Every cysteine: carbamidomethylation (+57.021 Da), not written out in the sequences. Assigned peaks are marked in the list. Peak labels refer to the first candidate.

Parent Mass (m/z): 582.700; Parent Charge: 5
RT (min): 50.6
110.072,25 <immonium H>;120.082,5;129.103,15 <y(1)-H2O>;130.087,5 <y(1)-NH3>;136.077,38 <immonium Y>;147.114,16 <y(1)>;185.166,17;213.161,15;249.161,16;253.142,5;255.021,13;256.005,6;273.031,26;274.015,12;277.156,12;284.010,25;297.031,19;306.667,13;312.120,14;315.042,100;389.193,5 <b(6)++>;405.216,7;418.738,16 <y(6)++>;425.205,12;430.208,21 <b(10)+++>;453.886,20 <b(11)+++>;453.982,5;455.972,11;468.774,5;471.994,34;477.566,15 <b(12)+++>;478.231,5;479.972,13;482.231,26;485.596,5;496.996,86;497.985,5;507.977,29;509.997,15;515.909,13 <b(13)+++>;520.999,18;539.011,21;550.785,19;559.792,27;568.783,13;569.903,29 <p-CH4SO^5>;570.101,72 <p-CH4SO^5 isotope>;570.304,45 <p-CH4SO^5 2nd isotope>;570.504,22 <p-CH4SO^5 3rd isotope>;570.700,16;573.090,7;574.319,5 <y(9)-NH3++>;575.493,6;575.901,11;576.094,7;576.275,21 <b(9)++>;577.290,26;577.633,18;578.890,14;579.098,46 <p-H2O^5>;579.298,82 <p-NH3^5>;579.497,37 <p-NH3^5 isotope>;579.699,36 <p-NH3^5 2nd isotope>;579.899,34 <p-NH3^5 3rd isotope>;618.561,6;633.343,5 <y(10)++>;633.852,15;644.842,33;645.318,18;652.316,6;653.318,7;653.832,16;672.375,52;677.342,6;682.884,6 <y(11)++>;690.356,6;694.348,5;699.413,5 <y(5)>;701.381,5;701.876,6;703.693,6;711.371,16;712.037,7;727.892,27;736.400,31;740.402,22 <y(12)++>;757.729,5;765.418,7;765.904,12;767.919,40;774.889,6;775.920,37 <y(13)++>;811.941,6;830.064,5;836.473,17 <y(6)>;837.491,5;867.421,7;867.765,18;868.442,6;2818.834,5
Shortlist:
* HKNPYHNLM[Oxidation]HAADVTQTVHYLLYK, probability 90%
Theoretical neutral mass: 2908.4443 Da
Explained intensity: 38%
From protein: Dual specificity calcium/calmodulin-dependent 3',5'-cyclic nucleotide phosphodiesterase 1C (PDE1C, Q14123)
Order not fixed by the main ion series: H1-H6, N7-M9, T15-V18, Y20-Y23

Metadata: The sample comes from Homo sapiens. The peptides result from digestion with trypsin. Note that fragmentation was by HCD.